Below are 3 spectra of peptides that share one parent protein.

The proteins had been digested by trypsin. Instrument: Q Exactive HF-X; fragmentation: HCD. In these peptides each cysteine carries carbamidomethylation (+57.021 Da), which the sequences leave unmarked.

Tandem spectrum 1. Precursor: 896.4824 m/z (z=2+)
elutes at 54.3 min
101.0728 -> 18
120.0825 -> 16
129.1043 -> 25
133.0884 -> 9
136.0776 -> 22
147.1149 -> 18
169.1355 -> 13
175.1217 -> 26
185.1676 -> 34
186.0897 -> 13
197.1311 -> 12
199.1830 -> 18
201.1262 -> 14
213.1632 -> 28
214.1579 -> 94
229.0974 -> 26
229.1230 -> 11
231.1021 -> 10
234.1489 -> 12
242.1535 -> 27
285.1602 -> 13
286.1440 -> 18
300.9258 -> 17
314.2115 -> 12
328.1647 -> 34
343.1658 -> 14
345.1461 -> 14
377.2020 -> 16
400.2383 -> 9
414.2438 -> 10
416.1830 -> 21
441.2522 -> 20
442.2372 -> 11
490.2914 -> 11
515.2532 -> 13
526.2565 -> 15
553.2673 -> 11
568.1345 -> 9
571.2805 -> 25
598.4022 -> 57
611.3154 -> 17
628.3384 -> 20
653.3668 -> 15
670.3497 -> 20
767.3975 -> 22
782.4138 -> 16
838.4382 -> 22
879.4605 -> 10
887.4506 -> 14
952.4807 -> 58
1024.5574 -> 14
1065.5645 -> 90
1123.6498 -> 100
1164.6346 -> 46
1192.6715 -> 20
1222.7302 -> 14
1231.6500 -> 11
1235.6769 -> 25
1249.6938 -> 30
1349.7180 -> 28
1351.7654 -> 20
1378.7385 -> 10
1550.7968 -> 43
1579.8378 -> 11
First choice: LVTENAVLNANYIMAR (90%)
Fragment ions: 175.1217 (y1+); 377.2020 (y3+); 490.2914 (y4+); 767.3975 (y6+); 838.4382 (y7+); 952.4807 (y8+); 1065.5645 (y9+); 1164.6346 (y10+); 1235.6769 (y11+); 1349.7180 (y12+); 213.1632 (b2+); 314.2115 (b3+); 628.3384 (b6+); 611.3154 (b6-NH3+); 185.1676 (a2+); 285.1602 (int NAV); 345.1461 (int TEN); 416.1830 (int TENA); 136.0776 (imm(Y))
Likely interfering peptide: GDLGVEVPAEEVPIIQK, 2+, precursor 897.00. Ions: 147.1149 (y1+); 286.1440 (b3+); 343.1658 (b4+); 442.2372 (b5+); 571.2805 (b6+); 598.4022 (y5+); 670.3497 (b7+); 1123.6498 (y10+); 1351.7654 (y12+)

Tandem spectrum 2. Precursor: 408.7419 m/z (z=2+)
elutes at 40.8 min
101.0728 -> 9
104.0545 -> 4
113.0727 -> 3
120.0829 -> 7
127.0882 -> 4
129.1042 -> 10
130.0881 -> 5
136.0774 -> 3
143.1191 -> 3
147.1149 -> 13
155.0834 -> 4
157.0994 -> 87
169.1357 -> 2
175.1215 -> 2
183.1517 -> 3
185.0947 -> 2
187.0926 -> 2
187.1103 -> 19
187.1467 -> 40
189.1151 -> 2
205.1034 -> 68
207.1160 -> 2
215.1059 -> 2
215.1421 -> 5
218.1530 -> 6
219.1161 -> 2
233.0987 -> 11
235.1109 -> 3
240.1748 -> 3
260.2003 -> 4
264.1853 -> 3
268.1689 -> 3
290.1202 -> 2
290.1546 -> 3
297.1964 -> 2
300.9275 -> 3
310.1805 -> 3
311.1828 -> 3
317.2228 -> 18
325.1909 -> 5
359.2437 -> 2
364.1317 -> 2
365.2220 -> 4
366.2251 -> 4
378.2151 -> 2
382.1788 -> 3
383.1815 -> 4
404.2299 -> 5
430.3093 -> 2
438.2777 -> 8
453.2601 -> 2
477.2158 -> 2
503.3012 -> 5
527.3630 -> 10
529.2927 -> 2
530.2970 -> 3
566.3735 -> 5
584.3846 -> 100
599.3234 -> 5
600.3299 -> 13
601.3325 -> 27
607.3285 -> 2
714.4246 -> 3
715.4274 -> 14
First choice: TMGPIGLK (99%)
Fragment ions: 147.1149 (y1+); 260.2003 (y2+); 317.2228 (y3+); 430.3093 (y4+); 527.3630 (y5+); 264.1853 (y5++); 584.3846 (y6+); 715.4274 (y7+); 233.0987 (b2+); 290.1202 (b3+); 129.1042 (y1-H2O+); 130.0881 (y1-NH3+); 205.1034 (a2+); 127.0882 (int GP-CO); 155.0834 (int GP); 268.1689 (int GPI); 325.1909 (int GPIG); 104.0545 (imm(M))

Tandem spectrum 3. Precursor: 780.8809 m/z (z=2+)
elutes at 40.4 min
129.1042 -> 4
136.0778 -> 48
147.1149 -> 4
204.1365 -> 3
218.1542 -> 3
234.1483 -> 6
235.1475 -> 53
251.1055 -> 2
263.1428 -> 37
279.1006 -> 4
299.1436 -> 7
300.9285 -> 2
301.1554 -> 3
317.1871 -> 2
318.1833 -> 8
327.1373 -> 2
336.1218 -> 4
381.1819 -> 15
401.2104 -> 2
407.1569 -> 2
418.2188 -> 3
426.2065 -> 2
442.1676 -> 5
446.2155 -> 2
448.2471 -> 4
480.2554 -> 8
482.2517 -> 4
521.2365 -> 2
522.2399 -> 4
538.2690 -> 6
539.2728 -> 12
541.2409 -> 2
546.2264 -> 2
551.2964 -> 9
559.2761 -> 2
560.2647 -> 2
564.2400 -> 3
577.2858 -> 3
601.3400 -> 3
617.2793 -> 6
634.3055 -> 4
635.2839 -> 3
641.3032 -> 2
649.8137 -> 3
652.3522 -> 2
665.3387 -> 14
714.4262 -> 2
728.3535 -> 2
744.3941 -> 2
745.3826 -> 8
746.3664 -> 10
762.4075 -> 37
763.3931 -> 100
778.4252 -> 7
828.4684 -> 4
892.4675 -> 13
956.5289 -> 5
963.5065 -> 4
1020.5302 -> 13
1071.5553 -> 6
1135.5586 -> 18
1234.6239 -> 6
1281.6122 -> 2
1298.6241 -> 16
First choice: VYYDGANLNAVM[+15.9949]SK (99%)
Fragment ions: 147.1149 (y1+); 234.1483 (y2+); 381.1819 (y3+); 480.2554 (y4+); 551.2964 (y5+); 665.3387 (y6+); 778.4252 (y7+); 892.4675 (y8+); 963.5065 (y9+); 482.2517 (y9++); 1020.5302 (y10+); 1135.5586 (y11+); 1298.6241 (y12+); 649.8137 (y12++); 263.1428 (b2+); 426.2065 (b3+); 541.2409 (b4+); 129.1042 (y1-H2O+); 317.1871 (y3-CH4SO+); 601.3400 (y6-CH4SO+); 714.4262 (y7-CH4SO+); 828.4684 (y8-CH4SO+); 956.5289 (y10-CH4SO+); 1071.5553 (y11-CH4SO+); 559.2761 (y11-H2O++); 1234.6239 (y12-CH4SO+); 641.3032 (y12-NH3++); 235.1475 (a2+); 251.1055 (int YD-CO); 279.1006 (int YD); 299.1436 (int YY-CO); 327.1373 (int YY); 336.1218 (int YDG); 442.1676 (int YYD); 136.0778 (imm(Y))

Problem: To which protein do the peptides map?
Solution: Probable glycine dehydrogenase (decarboxylating) subunit 2 (gcvPB, A0A2X0QD22, Brochothrix thermosphacta).

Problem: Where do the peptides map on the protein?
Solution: VYYDGANLNAVMSK (243-256), TMGPIGLK (343-350), LVTENAVLNANYIMAR (351-366).

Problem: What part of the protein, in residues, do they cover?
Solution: In residues: 38 of 486, or 8%.